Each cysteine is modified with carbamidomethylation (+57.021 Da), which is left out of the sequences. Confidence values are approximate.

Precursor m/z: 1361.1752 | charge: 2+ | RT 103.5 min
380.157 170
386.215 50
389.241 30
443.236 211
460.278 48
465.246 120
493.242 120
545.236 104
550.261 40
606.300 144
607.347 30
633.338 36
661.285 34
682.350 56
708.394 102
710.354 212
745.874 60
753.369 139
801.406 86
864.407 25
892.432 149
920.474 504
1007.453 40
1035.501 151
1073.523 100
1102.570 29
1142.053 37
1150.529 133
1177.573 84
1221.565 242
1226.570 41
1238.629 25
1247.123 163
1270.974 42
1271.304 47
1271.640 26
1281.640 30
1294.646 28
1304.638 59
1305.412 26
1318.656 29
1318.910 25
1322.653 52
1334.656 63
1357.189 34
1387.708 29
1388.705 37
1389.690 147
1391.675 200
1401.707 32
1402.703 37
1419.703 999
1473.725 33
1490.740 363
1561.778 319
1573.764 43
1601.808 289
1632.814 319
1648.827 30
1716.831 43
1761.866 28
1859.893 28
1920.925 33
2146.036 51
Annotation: 389.24: y3+, 460.28: y4+, 607.35: y5+, 708.39: y6+, 920.47: y8+, 1035.50: y9+, 1150.53: y10+, 1221.57: y11+, 1334.66: y12+, 1391.68: y13+, 1601.81: y15+, 801.41: y15++, 1716.83: y16+, 2146.04: y21+, 1073.52: y21++, 1142.05: y22++, 1247.12: y24++, 1304.64: y25++, 1387.71: b14+, 892.43: b18-H2O++, 545.24: internal PGGAFD, 661.29: internal PDTFAE, 1388.71: b14+ M+1
Proposed sequence: LDPLHPGGAFDPLGLADDPDTFAELK - 0.98
PTMs: none
Precursor error: +0.9 ppm
Share of listed intensity explained: 38%
Backbone bonds with an ion: 16 of 25
Measured neutral mass: 2720.336 Da
Order not shown by the fragments: P3-L4, P6-F10, P12-L13, P19-D20, E24-K26

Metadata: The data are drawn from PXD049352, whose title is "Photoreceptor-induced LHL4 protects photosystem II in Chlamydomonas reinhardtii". The analysed material came from Chlamydomonas reinhardtii. Proteolytic enzyme: trypsin. Source instrument: Orbitrap Exploris 480.